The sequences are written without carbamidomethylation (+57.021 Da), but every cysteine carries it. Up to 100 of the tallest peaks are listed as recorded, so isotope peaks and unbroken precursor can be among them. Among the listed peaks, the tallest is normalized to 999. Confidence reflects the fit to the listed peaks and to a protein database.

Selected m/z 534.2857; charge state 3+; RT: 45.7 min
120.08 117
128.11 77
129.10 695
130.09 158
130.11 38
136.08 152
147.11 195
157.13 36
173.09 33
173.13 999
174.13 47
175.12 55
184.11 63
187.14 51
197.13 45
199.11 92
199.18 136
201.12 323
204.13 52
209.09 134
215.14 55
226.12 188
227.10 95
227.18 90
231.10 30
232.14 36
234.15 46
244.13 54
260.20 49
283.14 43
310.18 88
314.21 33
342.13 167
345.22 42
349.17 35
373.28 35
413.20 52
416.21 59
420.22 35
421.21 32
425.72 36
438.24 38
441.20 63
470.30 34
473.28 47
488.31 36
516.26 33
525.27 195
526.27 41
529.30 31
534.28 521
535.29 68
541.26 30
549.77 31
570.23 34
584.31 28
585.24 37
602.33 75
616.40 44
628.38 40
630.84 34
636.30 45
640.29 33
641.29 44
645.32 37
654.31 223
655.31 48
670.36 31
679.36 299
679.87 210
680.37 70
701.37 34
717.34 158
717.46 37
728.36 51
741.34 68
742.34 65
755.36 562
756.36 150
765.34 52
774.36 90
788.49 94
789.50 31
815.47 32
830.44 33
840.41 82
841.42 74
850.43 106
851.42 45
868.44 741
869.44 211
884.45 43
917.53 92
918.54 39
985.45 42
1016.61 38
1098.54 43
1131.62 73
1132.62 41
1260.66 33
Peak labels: 129.10 [y1-H2O], 130.09 [y1-NH3], 130.11 [y1-H2O iso1], 147.11 [y1], 187.14 [y3 2+], 226.12 [b2-H2O], 227.10 [b2-NH3], 244.13 [b2], 260.20 [y2], 373.28 [y3], 470.30 [y4-H2O], 488.31 [y4], 534.28 [precursor 3+], 585.24 [b5], 616.40 [y5], 630.84 [y11 2+], 670.36 [y12-H2O 2+], 679.36 [y12 2+], 679.87 [y12 2+ iso1], 680.37 [y12 2+ iso2], 717.46 [y6], 788.49 [y7], 789.50 [y7 iso1], 917.53 [y8], 918.54 [y8 iso1], 985.45 [b9], 1016.61 [y9], 1131.62 [y10], 1132.62 [y10 iso1], 1260.66 [y11]
Suggested sequence: DKPEDVEATKDLIK (almost certain)
Modifications: none | Molecular formula: C69H117N17O26 | Calculated monoisotopic mass: 1599.8356 Da | Precursor mass error: -0.2 ppm | Matched intensity: 32% | Cleavages seen: 12 of 13 | Protein: TPR domain protein (PBR_1107, D8E017) | Protein's organism: Segatella baroniae | Observed mass: 1599.835 Da
Likely co-fragmented peptide: SILTESQYK, 2+, precursor 534.78. Ions: 201.12 [b2], 310.18 [y2], 314.21 [b3], 438.24 [y3], 525.27 [y4], 654.31 [y5], 755.36 [y6], 868.44 [y7]

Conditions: The sample is from Segatella baroniae B14. Conditions of this sample: strain: B14; material: cells; medium: M2-B. The protease used was trypsin. Run on Q Exactive HF, fragmented with HCD.